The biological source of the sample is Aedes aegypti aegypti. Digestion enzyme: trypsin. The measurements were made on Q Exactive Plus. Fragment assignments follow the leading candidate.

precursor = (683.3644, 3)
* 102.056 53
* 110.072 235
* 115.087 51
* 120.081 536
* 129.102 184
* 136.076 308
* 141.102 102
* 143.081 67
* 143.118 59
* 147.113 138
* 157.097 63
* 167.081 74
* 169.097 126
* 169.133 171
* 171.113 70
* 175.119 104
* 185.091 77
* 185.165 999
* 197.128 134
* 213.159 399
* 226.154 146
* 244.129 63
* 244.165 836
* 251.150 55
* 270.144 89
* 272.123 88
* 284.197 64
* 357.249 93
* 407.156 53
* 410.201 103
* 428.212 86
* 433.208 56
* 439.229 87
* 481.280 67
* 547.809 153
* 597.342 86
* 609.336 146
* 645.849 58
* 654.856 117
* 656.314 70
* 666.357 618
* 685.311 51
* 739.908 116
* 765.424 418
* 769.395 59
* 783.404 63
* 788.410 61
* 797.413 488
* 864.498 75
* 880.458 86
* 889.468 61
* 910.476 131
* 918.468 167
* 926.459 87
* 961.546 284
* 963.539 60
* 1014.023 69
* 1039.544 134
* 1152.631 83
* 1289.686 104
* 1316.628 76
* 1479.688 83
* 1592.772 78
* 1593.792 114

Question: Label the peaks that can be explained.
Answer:
147.113  y1
244.165  y2
357.249  y3
926.459  y7
1039.544  y8
1152.631  y9
1289.686  y10
918.468  y15^2
213.159  b2
284.197  b3
129.102  y1-H2O
226.154  y2-H2O
185.165  a2
115.087  internal-AA-CO
143.081  internal-AA
143.118  internal-VA-CO
171.113  internal-VA
251.150  internal-HI
272.123  internal-AAE
407.156  internal-YNE
102.056  immonium E
110.072  immonium H
120.081  immonium F
136.076  immonium Y

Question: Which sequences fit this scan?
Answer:
#1 IVAAEFQHIIYNEYLPK (99%)

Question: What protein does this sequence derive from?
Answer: Uncharacterized protein (5564694, A0A6I8U8Z2), residues 483 to 499; it is shared, with other genes numbering 1.